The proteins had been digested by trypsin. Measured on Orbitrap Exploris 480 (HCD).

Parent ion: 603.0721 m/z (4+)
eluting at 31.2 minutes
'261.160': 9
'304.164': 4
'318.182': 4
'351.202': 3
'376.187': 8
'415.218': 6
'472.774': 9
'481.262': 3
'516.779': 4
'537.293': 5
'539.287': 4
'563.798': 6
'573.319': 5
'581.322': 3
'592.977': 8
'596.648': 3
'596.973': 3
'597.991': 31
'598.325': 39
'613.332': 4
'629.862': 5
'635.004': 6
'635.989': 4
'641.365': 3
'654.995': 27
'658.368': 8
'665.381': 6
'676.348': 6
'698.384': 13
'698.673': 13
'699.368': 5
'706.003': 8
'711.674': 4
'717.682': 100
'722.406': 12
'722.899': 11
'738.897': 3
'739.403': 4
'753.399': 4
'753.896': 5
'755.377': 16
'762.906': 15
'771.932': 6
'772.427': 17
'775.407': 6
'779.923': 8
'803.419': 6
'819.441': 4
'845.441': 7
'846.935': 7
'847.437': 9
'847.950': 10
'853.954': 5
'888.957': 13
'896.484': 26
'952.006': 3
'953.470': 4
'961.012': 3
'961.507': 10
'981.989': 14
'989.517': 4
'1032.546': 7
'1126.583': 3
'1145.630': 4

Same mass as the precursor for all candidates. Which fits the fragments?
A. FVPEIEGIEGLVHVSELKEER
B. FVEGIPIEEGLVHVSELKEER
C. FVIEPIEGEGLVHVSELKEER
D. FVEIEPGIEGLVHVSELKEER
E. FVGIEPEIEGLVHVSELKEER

D, i.e. FVEIEPGIEGLVHVSELKEER.

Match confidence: 99%
Ions assigned: y2 304.164; b3 376.187; y9^2+ 563.798; y16^3+ 597.991; y16^3+ M+1 598.325; y10^2+ 613.332; y12^2+ 698.384; y13-H2O^2+ 753.896; y13^2+ 762.906; y6 803.419; y14^2+ 819.441; y15^2+ 847.950; y16^2+ 896.484; y17-H2O^2+ 952.006; y17^2+ 961.012; y8 989.517; y9 1126.583